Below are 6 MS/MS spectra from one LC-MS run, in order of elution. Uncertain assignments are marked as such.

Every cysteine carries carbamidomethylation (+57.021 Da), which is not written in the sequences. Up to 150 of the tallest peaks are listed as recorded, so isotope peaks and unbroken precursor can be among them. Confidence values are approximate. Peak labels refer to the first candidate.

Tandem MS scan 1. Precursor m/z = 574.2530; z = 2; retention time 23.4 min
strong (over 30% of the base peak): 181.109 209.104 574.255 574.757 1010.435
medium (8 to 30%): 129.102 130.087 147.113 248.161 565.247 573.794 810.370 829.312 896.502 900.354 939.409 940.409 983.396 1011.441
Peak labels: 147.113: y1, 248.161: y2, 810.370: y7, 939.409: y8, 1010.435: y9, 209.104: b2, 829.312: b7, 900.354: b8, 129.102: y1-H2O, 130.087: y1-NH3, 983.396: b9-H2O, 181.109: a2, 565.247: parent-H2O 2+, 574.255: parent 2+, 574.757: parent 2+ 13C, 940.409: y8 13C, 1011.441: y9 13C
Match: HAEDTW[+31.9898]GATK
Match probability: 0.85

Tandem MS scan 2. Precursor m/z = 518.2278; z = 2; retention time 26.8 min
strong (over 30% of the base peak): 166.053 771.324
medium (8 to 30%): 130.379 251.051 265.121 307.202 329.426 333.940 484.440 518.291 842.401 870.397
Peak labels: 166.053: y1, 265.121: y2, 771.324: b6, 870.397: b7, 842.401: a7
Match: HFEIEDVM[+15.9949]
Match probability: 0.50

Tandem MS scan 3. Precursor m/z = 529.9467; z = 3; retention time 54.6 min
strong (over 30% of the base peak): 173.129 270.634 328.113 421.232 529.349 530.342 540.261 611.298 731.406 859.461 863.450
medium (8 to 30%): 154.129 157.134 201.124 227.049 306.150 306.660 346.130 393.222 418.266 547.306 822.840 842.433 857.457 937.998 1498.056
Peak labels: 418.266: y4, 547.306: y5, 863.450: y9, 393.222: b4, 540.261: b5, 270.634: b5 2+, 611.298: b6, 306.150: b6 2+, 201.124: y4-NH3 2+
Match: HAALM[+15.9949]AISATGEGLTK as its M+1 isotope
Match probability: 0.90

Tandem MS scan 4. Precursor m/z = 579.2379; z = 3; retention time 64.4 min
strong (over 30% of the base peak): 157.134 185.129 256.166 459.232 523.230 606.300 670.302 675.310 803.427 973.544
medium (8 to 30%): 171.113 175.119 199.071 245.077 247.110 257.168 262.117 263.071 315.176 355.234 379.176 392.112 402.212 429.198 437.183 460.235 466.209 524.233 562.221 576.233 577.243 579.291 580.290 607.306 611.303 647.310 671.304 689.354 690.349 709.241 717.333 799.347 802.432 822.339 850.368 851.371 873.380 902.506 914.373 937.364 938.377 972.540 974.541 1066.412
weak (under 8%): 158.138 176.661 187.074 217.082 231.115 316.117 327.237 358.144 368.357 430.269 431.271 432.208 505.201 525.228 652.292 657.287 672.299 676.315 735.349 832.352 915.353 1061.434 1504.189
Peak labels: 175.119: y1, 379.176: y3, 466.209: y4, 523.230: y5, 262.117: y5 2+, 670.302: y6, 799.347: y7, 914.373: y8, 171.113: b2, 429.198: b4, 822.339: b7, 937.364: b8, 1066.412: b9, 315.176: y3-CH4SO, 402.212: y4-CH4SO, 459.232: y5-CH4SO, 606.300: y6-CH4SO, 652.292: y6-H2O, 735.349: y7-CH4SO, 850.368: y8-CH4SO, 316.117: internal-GEE, 460.235: y5-CH4SO 13C, 524.233: y5 13C, 607.306: y6-CH4SO 13C, 671.304: y6 13C, 851.371: y8-CH4SO 13C
Match: LGEEMVM[+31.9898]DEFGSGM[+15.9949]R
Match probability: 0.55
Next best: LGEEM[+31.9898]VMDEFGSGM[+15.9949]R 0.35
The fragments leave the site open.

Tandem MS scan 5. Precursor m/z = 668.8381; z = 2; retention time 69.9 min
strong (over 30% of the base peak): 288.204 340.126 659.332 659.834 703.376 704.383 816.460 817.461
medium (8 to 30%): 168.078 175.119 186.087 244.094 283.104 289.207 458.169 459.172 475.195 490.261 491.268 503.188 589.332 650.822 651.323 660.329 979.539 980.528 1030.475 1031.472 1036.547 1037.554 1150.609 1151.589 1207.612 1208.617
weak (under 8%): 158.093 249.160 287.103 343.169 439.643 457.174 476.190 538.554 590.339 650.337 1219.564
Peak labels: 175.119: y1, 288.204: y2, 490.261: y4, 589.332: y5, 703.376: y6, 816.460: y7, 1036.547: y9, 1207.612: y11, 186.087: b2, 168.078: b2-H2O, 283.104: b3-NH3, 340.126: b4-NH3, 503.188: b5-NH3, 158.093: a2, 659.332: parent-H2O 2+, 289.207: y2 13C, 491.268: y4 13C, 590.339: y5 13C, 659.834: parent-H2O 2+ 13C, 704.383: y6 13C, 817.461: y7 13C, 1037.554: y9 13C, 1208.617: y11 13C
Match: QGNGYINVSDLR as its M+1 isotope
Match probability: 0.99

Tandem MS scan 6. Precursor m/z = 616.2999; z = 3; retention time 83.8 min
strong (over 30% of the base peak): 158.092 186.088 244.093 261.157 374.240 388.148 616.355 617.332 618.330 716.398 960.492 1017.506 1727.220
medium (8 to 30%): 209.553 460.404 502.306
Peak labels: 261.157: y2, 374.240: y3, 502.306: y4, 716.398: y6, 186.088: b2, 388.148: b4, 158.092: a2, 244.093: internal-DQ
Match: NADSISELGDQVDQLNK as its M+1 isotope
Match probability: 0.90

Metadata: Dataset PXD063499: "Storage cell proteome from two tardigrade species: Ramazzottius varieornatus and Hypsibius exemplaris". The study covers Ramazzottius varieornatus and Hypsibius exemplaris. Recorded for this sample: material: storage cells; treatment: starved 48 h. Cleaved with trypsin. Spectra were acquired by HCD fragmentation; the instrument was Orbitrap Exploris 480.